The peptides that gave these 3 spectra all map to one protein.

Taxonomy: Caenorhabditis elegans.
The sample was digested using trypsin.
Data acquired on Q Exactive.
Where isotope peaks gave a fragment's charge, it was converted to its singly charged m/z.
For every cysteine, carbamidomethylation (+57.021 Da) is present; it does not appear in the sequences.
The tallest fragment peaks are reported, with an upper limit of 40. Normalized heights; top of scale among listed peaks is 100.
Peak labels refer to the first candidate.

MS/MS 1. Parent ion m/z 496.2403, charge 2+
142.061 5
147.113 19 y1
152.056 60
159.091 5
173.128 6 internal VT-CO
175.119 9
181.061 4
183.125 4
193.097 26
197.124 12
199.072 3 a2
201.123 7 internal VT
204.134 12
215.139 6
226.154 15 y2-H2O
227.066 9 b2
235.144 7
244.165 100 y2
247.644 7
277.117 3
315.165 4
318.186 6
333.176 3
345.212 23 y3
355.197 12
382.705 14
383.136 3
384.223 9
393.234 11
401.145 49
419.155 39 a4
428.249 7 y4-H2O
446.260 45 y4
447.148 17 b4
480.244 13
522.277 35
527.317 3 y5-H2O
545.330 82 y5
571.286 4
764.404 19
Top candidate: [Gln->pyro-Glu]-QDGYVTTPK
Conf.: very strong, 99%

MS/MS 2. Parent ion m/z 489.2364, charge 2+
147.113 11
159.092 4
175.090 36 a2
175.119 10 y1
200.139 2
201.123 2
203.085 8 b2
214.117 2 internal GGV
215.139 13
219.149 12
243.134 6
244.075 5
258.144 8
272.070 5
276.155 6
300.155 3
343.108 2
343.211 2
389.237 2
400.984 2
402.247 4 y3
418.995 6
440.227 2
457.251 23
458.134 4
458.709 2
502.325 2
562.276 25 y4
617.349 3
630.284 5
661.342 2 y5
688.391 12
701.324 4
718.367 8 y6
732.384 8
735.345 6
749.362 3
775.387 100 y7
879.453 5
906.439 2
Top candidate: AMGGVCNLR
Conf.: very strong, 99%

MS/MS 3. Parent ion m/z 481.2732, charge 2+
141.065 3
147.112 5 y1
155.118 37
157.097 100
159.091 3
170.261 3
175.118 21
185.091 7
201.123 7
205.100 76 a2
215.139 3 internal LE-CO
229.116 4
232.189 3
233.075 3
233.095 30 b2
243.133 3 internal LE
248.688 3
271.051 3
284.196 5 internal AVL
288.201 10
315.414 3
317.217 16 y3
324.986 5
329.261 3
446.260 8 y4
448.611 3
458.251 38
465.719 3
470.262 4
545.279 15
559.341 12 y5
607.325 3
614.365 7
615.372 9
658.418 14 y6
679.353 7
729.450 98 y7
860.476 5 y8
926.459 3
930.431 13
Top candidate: TMAVLEGLK
Conf.: very strong, 99%

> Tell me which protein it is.
Probable glutamine--tRNA ligase (qars-1, O62431).

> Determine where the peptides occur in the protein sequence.
QDGYVTTPK (246-254), AMGGVCNLR (299-307), TMAVLEGLK (574-582).

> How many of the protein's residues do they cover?
Coverage = 27/786 residues = 3%.